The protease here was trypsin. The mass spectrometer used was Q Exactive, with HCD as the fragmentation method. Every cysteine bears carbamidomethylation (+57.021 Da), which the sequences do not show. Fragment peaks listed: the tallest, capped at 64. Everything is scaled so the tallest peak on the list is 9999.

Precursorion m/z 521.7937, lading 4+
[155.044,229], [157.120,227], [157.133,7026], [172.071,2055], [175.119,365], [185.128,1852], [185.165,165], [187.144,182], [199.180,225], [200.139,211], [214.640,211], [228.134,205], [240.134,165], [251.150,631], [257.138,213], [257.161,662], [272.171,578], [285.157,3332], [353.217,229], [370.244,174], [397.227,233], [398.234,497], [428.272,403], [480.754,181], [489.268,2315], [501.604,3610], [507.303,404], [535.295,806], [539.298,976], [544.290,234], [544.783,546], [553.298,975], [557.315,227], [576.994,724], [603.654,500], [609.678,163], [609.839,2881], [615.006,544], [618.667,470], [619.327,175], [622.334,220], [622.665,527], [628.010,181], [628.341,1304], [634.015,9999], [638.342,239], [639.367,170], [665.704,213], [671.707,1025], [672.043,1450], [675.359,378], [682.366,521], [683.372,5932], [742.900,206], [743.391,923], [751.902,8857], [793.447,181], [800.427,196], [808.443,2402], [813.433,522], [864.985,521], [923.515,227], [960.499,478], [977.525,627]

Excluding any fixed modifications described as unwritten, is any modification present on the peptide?
No reportable modification.

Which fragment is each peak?
ion	m/z
y1	175.12
y2	272.17
y3	428.27
y3++	214.64
y4	557.32
y6	793.45
y6++	397.23
y8	977.53
y8++	489.27
y9++	553.30
y10++	609.84
y11++	683.37
y12++	751.90
y12+++	501.60
y13++	808.44
y13+++	539.30
y14++	864.99
y14+++	576.99
y15+++	615.01
y16+++	634.02
y17+++	671.71
b2	185.13
y8-NH3	960.50
y8-NH3++	480.75
y9-H2O++	544.29
y9-NH3++	544.78
y12-H2O++	742.90
y12-NH3++	743.39
a2	157.13
int. GN	172.07
int. NL-CO	200.14
int. NL	228.13
int. LH	251.15
int. LGN	285.16
y17+++ 13C	672.04

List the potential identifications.
ALGNLLHFLQPSHVERPR (confident)